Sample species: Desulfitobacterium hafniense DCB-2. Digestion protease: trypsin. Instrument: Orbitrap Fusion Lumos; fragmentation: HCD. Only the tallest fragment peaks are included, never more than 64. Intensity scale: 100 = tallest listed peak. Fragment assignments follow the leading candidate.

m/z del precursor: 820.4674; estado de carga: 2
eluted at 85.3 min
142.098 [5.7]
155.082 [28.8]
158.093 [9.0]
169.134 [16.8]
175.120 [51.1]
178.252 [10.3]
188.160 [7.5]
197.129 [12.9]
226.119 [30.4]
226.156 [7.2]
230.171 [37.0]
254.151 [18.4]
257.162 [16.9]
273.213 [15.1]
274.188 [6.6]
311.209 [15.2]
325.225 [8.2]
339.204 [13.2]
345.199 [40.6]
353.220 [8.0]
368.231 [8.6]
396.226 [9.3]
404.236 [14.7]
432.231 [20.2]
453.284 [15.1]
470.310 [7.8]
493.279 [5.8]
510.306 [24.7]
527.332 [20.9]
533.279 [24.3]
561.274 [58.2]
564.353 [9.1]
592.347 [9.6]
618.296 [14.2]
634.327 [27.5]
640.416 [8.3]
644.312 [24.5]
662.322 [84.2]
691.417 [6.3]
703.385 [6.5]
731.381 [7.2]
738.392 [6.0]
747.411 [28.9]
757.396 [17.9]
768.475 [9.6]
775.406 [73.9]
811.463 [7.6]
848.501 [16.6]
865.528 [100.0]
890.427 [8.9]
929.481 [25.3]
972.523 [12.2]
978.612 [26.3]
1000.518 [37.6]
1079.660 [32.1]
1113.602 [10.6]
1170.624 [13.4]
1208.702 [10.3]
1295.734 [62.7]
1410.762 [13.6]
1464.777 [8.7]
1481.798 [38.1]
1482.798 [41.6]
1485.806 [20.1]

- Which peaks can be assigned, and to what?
  155.08 PG internal, 158.09 y1-NH3, 169.13 PV-CO internal, 175.12 y1, 197.13 PV internal, 226.12 PGA internal, 230.17 cleaved tag, 254.15 GPV internal, 257.16 y2-NH3, 274.19 y2, 339.20 LPGA internal, 345.20 b1, 353.22 GPVV internal, 396.23 PGAIG internal, 404.24 a2, 432.23 b2, 453.28 y4-NH3, 470.31 y4, 493.28 PGAIGP internal, 510.31 y5-NH3, 527.33 y5, 533.28 a3, 561.27 b3, 634.33 a4, 640.42 y6, 644.31 b4-H2O, 662.32 b4, 747.41 a5, 757.40 b5-H2O, 768.48 y8, 775.41 b5, 811.46 precursor-H2O²⁺, 848.50 y9-NH3, 865.53 y9, 929.48 b7, 972.52 a8, 978.61 y10, 1000.52 b8, 1079.66 y11, 1113.60 b9, 1170.62 b10, 1208.70 y12, 1295.73 y13

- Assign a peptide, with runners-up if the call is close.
  (+229.16)-DSETLPGAIGPVVR
Reliability: 0.99

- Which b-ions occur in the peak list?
  b1, b2, b3, b4, b5, b7, b8, b9 and b10.

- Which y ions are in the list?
  y1, y2, y4, y5, y6, y8, y9, y10, y11, y12 and y13.

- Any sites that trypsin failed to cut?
  None present.

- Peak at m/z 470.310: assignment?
  The ion y4 accounts for m/z 470.310: the last 4 residues (PVVR), charge 1+.